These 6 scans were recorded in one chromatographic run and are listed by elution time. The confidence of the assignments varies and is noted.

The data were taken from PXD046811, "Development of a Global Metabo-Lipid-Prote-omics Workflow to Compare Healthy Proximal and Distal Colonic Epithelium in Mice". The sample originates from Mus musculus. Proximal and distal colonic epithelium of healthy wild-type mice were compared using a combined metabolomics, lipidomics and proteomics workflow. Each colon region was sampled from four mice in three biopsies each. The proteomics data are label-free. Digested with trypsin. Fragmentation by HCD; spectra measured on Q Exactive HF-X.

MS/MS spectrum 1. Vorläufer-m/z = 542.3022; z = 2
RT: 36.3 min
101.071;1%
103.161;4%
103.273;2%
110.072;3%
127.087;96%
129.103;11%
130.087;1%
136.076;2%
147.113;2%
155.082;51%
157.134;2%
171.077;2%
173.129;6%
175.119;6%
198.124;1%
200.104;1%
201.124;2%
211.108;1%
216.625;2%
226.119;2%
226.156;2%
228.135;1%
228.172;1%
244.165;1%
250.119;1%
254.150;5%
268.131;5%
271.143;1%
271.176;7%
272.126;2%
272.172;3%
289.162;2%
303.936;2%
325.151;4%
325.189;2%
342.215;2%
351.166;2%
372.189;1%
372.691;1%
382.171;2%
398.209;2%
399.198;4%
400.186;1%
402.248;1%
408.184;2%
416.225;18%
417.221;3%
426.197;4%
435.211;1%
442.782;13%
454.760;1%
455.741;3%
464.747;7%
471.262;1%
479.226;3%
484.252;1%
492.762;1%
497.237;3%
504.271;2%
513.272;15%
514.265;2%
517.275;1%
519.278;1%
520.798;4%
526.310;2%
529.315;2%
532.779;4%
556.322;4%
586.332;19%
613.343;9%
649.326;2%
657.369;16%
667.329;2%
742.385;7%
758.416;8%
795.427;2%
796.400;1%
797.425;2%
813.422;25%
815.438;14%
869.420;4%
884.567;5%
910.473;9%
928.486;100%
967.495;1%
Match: VK[+43.0058]AEGPGLNR
How sure: doubtful
Other possibilities: [+43.0058]-VKAEGPGLNR (doubtful)
Too few site-determining ions to place the modification firmly.
Fragment assignments, assuming the first:
- y1, 175.119
- y2, 289.162
- y3, 402.248
- y5, 556.322
- y6, 613.343
- y7, 742.385
- y8, 813.422
- y9 2+, 492.762
- b2, 271.176
- b3, 342.215
- b4, 471.262
- b8, 795.427
- y8-NH3, 796.400
- y8-H2O 2+, 398.209
- y9-NH3, 967.495
- y9-NH3 2+, 484.252
- b2-NH3, 254.150
- b3-NH3, 325.189

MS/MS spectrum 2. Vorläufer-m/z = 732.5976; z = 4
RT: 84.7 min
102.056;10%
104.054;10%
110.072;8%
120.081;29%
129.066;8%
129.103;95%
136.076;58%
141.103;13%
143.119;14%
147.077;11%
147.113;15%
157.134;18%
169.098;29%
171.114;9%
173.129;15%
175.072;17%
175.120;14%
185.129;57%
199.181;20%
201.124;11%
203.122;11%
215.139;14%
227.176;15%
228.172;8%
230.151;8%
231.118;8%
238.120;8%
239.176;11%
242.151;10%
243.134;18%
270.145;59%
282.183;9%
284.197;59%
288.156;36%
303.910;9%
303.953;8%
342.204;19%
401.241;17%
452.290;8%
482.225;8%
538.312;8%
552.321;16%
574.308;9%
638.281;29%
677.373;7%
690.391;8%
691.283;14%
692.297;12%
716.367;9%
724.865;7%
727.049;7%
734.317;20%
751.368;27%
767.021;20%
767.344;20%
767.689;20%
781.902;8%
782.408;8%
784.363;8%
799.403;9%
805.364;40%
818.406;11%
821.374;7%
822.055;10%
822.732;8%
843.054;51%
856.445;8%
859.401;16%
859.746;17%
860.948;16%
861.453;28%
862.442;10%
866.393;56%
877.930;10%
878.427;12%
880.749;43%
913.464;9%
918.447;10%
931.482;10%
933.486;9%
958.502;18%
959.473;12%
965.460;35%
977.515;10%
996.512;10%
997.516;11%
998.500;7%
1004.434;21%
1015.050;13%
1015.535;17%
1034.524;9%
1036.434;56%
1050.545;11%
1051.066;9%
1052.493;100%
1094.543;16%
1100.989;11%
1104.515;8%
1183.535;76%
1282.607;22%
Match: SSILLDVKPW[+31.9898]DDETDM[+15.9949]TKLEEC[+57.0215]VR
How sure: doubtful
Fragment assignments:
- y1, 175.120
- y5, 692.297
- y7, 933.486
- y8, 1034.524
- y13 2+, 821.374
- y16 2+, 1036.434
- y16 3+, 691.283
- y18 3+, 767.021
- y19 3+, 805.364
- y20 3+, 843.054
- y21 3+, 880.749
- y22 3+, 918.447
- b2, 175.072
- b3, 288.156
- b4, 401.241
- y16-CH4SO 2+, 1004.434
- b3-H2O, 270.145
- a2, 147.077
- int. LLD, 342.204
- E immonium, 102.056
- M immonium, 104.054

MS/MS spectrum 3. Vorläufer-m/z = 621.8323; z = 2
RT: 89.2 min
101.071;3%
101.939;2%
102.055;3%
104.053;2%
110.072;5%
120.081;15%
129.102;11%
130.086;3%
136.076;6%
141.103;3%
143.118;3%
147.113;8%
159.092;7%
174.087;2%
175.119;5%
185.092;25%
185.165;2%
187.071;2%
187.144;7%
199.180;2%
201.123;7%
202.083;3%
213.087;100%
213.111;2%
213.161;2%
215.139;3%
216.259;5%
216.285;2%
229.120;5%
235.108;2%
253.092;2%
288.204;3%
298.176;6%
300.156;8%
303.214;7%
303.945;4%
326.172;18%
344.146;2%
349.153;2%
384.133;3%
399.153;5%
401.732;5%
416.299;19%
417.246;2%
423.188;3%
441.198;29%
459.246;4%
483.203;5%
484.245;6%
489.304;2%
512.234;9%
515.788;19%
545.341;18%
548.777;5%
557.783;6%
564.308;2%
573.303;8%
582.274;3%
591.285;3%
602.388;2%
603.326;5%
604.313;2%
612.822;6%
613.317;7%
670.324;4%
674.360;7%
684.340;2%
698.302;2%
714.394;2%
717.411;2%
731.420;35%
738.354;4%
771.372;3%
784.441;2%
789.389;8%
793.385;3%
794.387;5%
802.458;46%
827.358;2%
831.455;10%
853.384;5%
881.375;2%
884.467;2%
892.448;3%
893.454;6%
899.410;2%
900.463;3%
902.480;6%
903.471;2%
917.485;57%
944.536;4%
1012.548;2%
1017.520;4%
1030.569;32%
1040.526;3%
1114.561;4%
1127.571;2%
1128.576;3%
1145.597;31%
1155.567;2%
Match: PDIDAWELRK
How sure: confident
Fragment assignments:
- y1, 147.113
- y2, 303.214
- y3, 416.299
- y4, 545.341
- y5, 731.420
- y6, 802.458
- y6 2+, 401.732
- y7, 917.485
- y7 2+, 459.246
- y8, 1030.569
- y8 2+, 515.788
- y9, 1145.597
- y9 2+, 573.303
- b2, 213.087
- b3, 326.172
- b4, 441.198
- b5, 512.234
- b7, 827.358
- b9 2+, 548.777
- y1-H2O, 129.102
- y1-NH3, 130.086
- y5-NH3, 714.394
- y6-H2O, 784.441
- y7-NH3, 900.463
- y9-NH3, 1128.576
- b4-H2O, 423.188
- a2, 185.092
- a3, 298.176
- precursor-H2O 2+, 612.822
- precursor-NH3 2+, 613.317
- int. DA, 187.071
- int. DI-CO, 201.123
- int. DI, 229.120
- int. IDA, 300.156
- int. DID, 344.146
- E immonium, 102.055
- W immonium, 159.092

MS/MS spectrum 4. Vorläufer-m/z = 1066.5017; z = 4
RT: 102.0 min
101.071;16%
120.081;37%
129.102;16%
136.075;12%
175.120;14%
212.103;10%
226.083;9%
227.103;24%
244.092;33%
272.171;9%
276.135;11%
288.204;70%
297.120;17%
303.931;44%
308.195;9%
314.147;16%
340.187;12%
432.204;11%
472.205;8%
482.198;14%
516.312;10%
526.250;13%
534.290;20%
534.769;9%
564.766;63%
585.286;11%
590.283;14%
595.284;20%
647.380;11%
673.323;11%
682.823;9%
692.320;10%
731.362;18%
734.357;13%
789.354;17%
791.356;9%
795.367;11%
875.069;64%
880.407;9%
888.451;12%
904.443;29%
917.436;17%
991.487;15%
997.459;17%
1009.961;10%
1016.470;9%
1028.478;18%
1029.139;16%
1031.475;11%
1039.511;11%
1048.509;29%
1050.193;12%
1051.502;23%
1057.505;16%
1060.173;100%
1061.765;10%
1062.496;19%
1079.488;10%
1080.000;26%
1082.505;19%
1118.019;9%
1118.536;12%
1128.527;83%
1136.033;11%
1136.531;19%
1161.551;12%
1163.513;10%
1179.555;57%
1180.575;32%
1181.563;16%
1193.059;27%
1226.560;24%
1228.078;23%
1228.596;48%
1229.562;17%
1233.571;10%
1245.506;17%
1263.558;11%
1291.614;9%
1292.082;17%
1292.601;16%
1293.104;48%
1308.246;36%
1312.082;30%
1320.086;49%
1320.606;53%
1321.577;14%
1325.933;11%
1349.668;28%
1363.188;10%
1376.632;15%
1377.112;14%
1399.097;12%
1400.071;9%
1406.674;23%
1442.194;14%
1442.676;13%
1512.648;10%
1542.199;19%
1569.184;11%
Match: FRC[+57.0215]PETLFQPSFIGMESAGIHETTYN[-17.0265]SIM[+15.9949]KC[+57.0215]DIDIR
How sure: doubtful
Fragment assignments:
- y1, 175.120
- y2, 288.204
- y4, 516.312
- y19 2+, 1118.536
- y21 2+, 1226.560
- y22 2+, 1292.082
- y23 2+, 1320.606
- y24 2+, 1377.112
- b6, 791.356
- b7, 904.443
- b8, 1051.502
- b8 2+, 526.250
- b9, 1179.555
- b9 2+, 590.283
- b34 3+, 1325.933
- y8-H2O, 1048.509
- y23-NH3 2+, 1312.082
- b9-H2O, 1161.551
- b11-H2O 2+, 673.323
- Q immonium, 101.071
- F immonium, 120.081
- Y immonium, 136.075

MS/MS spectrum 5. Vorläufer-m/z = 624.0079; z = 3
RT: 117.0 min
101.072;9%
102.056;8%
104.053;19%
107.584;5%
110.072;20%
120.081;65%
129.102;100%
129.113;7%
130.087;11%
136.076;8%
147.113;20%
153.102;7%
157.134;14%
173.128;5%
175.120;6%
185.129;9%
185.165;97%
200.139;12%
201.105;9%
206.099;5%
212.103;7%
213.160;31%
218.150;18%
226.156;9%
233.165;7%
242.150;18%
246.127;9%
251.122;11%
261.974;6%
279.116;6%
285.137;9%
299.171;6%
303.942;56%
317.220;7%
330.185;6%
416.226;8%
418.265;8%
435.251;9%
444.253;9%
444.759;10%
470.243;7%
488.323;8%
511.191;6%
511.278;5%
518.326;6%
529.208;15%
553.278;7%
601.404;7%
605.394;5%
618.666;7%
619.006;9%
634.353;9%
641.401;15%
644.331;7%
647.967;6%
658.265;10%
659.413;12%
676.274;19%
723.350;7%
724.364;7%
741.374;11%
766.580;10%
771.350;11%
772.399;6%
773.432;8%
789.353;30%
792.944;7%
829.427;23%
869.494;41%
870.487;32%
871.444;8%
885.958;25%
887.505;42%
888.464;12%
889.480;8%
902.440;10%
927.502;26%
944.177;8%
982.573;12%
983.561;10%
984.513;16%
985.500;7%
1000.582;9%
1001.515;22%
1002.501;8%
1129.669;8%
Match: VLD[-18.0106]FEHFLPMLQTVAK
How sure: tentative
Other possibilities: VLDFE[-18.0106]HFLPMLQTVAK (doubtful); VLDFEHFLPMLQT[-18.0106]VAK (doubtful)
Too few site-determining ions to place the modification firmly.
Fragment assignments, assuming the first:
- y1, 147.113
- y2, 218.150
- y3, 317.220
- y4, 418.265
- y6, 659.413
- y8, 887.505
- y8 2+, 444.253
- y9, 1000.582
- y14 2+, 829.427
- y15 2+, 885.958
- b2, 213.160
- b6, 723.350
- y1-H2O, 129.102
- y1-NH3, 130.087
- y2-H2O, 200.139
- y6-H2O, 641.401
- y7-NH3, 773.432
- y8-H2O, 869.494
- y8-NH3, 870.487
- y8-H2O 2+, 435.251
- y9-H2O, 982.573
- y9-NH3, 983.561
- y11-NH3 2+, 634.353
- y13-NH3 2+, 772.399
- a2, 185.165
- int. LQ, 242.150
- int. HF, 285.137
- int. PMLQ, 470.243
- Q immonium, 101.072
- E immonium, 102.056
- M immonium, 104.053
- H immonium, 110.072
- F immonium, 120.081

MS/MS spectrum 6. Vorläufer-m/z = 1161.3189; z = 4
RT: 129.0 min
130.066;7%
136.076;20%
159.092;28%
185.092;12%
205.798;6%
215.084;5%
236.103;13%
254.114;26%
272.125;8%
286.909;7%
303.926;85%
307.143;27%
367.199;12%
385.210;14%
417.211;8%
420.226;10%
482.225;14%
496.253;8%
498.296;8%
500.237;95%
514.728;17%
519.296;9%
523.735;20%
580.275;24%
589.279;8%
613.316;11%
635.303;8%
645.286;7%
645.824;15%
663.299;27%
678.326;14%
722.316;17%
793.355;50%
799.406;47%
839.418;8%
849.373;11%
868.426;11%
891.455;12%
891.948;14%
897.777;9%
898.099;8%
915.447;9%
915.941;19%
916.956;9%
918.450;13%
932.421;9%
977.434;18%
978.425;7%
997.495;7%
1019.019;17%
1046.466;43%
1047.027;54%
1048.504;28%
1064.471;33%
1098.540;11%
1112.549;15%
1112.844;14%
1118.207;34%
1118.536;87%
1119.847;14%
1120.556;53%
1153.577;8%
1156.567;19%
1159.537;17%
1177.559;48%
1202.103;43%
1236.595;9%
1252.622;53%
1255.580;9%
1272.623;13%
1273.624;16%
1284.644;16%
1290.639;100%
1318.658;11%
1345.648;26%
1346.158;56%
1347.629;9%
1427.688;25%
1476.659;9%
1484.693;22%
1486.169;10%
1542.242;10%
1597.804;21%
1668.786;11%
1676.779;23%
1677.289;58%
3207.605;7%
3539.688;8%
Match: APFTNFDPSSLLPSSLDYWTYFGSLTHPPLHESVTW[+31.9898]VIC[+57.0215]K
How sure: doubtful
Fragment assignments:
- y2, 307.143
- y3, 420.226
- y4, 519.296
- y9, 1153.577
- y13, 1597.804
- y13 2+, 799.406
- y15 2+, 918.450
- y18 2+, 1047.027
- y19 2+, 1120.556
- y20 2+, 1202.103
- y21 2+, 1252.622
- y22 2+, 1345.648
- y24 2+, 1484.693
- y28 2+, 1676.779
- y28 3+, 1118.207
- b4, 417.211
- b6, 678.326
- b7, 793.355
- b9, 977.434
- b10, 1064.471
- b11, 1177.559
- b12, 1290.639
- b10-H2O, 1046.466
- b11-H2O, 1159.537
- b12-H2O, 1272.623
- b12-NH3, 1273.624
- int. PS, 185.092
- int. PSS-H2O, 254.114
- int. PSS, 272.125
- int. PSSL, 385.210
- int. PSSLD, 500.237
- int. PSSLDY, 663.299
- int. PFTNFD, 722.316
- Y immonium, 136.076
- W immonium, 159.092
- y28 3+ M+1, 1118.536
- y22 2+ M+1, 1346.158
- y28 2+ M+1, 1677.289